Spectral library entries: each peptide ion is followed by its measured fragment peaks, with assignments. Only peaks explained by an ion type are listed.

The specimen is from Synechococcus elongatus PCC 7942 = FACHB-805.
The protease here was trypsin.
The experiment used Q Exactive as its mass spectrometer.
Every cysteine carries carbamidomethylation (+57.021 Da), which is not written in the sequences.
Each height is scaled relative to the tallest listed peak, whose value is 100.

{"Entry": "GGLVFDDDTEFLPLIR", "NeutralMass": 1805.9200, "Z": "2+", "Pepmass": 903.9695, "mz": [120.0810, 175.1191, 211.1441, 228.1342, 299.2065, 327.2017, 481.3128, 498.3396, 758.4926, 988.5782, 1218.6320, 1333.6681, 1480.7340], "RelativeIntensity": [36, 31, 10, 100, 15, 14, 20, 65, 30, 33, 22, 34, 37], "ion": ["F immonium", "y1", "LP internal", "b3", "a4", "b4", "y4-NH3", "y4", "y6", "y8", "y10", "y11", "y12"]}
Confidence in the match: 99%

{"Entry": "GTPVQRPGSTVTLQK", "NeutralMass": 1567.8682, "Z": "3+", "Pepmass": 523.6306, "mz": [101.0713, 129.1023, 130.0864, 131.0816, 147.1127, 159.0764, 257.1606, 258.1448, 275.1713, 388.2549, 470.9394, 481.2881, 489.3023, 543.8149, 599.3325, 607.8459, 648.8670, 657.3798, 697.3904, 705.9055], "RelativeIntensity": [45, 100, 53, 74, 56, 53, 29, 58, 24, 12, 27, 11, 14, 6, 20, 57, 12, 53, 10, 29], "ion": ["Q immonium", "y1-H2O", "y1-NH3", "a2", "y1", "b2", "y2-H2O", "y2-NH3", "y2", "y3", "y13(3+)", "PVQR internal", "y4", "y10(2+)", "y11-NH3(2+)", "y11(2+)", "y12-NH3(2+)", "y12(2+)", "y13-NH3(2+)", "y13(2+)"]}
Confidence in the match: 98%

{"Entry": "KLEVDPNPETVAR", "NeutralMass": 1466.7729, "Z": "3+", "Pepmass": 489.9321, "mz": [101.1077, 102.0552, 112.0872, 143.1179, 157.1082, 158.0924, 171.1127, 173.1283, 175.1189, 183.1128, 184.1079, 185.0919, 199.1077, 201.1235, 212.1029, 213.0870, 214.1905, 215.1390, 224.1760, 225.1593, 227.1024, 229.1290, 242.1863, 243.1338, 246.1560, 272.1599, 310.1390, 312.1551, 326.1342, 327.1302, 327.6820, 328.1506, 336.6872, 344.1450, 345.2245, 353.2182, 354.2013, 371.2293, 442.3018, 446.2719, 452.2865, 457.2281, 470.2970, 557.3016, 567.3132, 568.2992, 575.3145, 585.3243, 654.3552, 655.3455, 672.3671, 682.3775, 779.3900, 786.4036, 796.4185], "RelativeIntensity": [6, 5, 7, 6, 5, 9, 7, 10, 56, 10, 5, 7, 41, 11, 42, 13, 4, 13, 7, 5, 26, 19, 10, 10, 15, 2, 4, 5, 4, 4, 19, 13, 40, 5, 17, 10, 4, 13, 9, 88, 2, 6, 22, 27, 12, 5, 47, 73, 12, 5, 100, 8, 6, 4, 17], "ion": ["a1", "E immonium", "R-NH3 immonium", "VA-CO internal", "y1-H2O", "y1-NH3", "VA internal", "TV-CO internal", "y1", "TV-H2O internal", "PN-CO internal", "DP-CO internal", "PE-CO internal", "TV internal", "PN internal", "DP internal", "a2", "LE-CO internal", "b2-H2O", "b2-NH3", "PE internal", "y2-NH3", "b2", "LE internal", "y2", "TVA internal", "PET-H2O internal", "VDP internal", "EVD-H2O internal", "DPN internal", "y6-H2O(2+)", "PET internal", "y6(2+)", "EVD internal", "y3", "b3-H2O", "b3-NH3", "b3", "a4", "y4", "b4-H2O", "LEVD internal", "b4", "y5-H2O", "b5-H2O", "b5-NH3", "y5", "b5", "y6-H2O", "y6-NH3", "y6", "b6", "b7-NH3", "y7", "b7"]}
Confidence in the match: 99%